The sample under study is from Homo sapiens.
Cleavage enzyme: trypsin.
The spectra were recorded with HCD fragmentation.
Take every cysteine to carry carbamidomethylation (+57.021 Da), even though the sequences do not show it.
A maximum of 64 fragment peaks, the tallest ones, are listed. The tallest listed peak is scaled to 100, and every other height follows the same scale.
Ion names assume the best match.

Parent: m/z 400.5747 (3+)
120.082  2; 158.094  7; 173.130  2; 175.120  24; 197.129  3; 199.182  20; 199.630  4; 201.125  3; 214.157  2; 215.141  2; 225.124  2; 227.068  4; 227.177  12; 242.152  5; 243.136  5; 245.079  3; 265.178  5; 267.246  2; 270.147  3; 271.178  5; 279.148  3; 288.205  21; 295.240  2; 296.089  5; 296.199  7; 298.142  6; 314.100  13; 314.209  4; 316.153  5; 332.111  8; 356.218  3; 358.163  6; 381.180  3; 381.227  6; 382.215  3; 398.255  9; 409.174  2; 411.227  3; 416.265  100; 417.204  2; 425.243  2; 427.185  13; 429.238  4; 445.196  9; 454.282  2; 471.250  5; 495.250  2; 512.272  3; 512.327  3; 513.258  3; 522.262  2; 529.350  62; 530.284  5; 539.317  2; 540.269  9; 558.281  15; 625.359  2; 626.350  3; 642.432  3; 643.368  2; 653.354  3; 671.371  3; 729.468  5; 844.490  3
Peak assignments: 175.120 [y1 +R]; 288.205 [y2 +L]; 416.265 [y3 +Q]; 529.350 [y4 +I]; 265.178 [y4^2]; 642.432 [y5 +L]; 729.468 [y6 +S]; 844.490 [y7 +D]; 227.177 [b2 +LI]; 356.218 [b3 +E]; 471.250 [b4 +D]; 558.281 [b5 +S]; 671.371 [b6 +L]; 158.094 [y1-NH3]; 271.178 [y2-NH3]; 398.255 [y3-H2O]; 512.327 [y4-NH3]; 540.269 [b5-H2O]; 653.354 [b6-H2O]; 199.182 [a2]; 530.284 [a5]; 643.368 [a6]; 173.130 [int(SL-CO)]; 201.125 [int(SL)]; 214.157 [int(IQ-CO)]; 215.141 [int(IE-CO)]; 225.124 [int(IE-H2O)]; 227.068 [int(ED-H2O)]; 242.152 [int(IQ)]; 243.136 [int(IE)]; 245.079 [int(ED)]; 296.199 [int(SLI-H2O)]; 298.142 [int(DSL-H2O)]; 314.100 [int(EDS-H2O)]; 314.209 [int(SLI)]; 316.153 [int(DSL)]; 332.111 [int(EDS)]; 358.163 [int(IED)]; 429.238 [int(DSLI)]; 445.196 [int(IEDS)]
Matches: {"LIEDSLIQLR": "confident"}
Formula: C53H94N14O17; Bond coverage: 8 of 9; Protein match: Protein IFIT1 homolog B (IFIT1B, Q5T764); Taxon: Homo sapiens; Order not shown by the fragments: none